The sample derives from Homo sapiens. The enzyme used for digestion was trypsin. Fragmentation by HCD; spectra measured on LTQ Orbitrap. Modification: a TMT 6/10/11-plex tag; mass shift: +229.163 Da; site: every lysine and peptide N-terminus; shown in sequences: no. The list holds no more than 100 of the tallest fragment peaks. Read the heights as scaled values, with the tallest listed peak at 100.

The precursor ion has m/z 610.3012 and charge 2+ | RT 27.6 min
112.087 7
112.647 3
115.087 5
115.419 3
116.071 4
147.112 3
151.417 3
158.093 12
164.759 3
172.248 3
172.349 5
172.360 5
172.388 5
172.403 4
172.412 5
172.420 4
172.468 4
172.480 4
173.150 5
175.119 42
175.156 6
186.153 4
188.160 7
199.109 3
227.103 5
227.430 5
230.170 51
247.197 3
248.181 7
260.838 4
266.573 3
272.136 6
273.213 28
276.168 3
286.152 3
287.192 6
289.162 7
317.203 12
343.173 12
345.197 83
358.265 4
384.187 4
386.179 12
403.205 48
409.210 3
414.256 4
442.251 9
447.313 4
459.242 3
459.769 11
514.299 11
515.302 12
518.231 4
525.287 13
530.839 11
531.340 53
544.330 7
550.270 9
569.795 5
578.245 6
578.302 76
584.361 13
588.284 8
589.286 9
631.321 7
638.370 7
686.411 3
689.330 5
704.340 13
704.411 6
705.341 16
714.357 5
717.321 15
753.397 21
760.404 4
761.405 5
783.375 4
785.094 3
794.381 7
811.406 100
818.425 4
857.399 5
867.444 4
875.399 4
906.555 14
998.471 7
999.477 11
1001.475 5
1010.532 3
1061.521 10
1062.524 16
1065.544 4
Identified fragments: y1 +R (175.12); y2 +N (289.16); y3 +N (403.21); y4 +D (518.23); y5 +I (631.32); y7 +PM[Oxidation] (875.40); b1 +D (345.20); b2 +P (442.25); b3 +M[Oxidation] (589.29); y1-17 (158.09); y2-17 (272.14); y3-17 (386.18); y6-64 (714.36); y7-64 (811.41); y7-18 (857.40); b3-64 (525.29); b4-64 (638.37); b5-64 (753.40); b6-64 (867.44); a1 (317.20); a2 (414.26); p-64^2 (578.30); imm. R-17 (112.09); intact tag (230.17)
Candidates:
1. DPM[Oxidation]IDNNR - 99%
Modified residues: oxidation on M3 | Precursor mass error: +1.0 ppm | Explained intensity: 53% | Cleavages seen: 7 of 7 | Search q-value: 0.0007 | Source protein: Protein arginine N-methyltransferase 5 (PRMT5, O14744) | Taxon: Homo sapiens | Observed mass: 1218.588 Da | Residues whose order the peaks leave open: none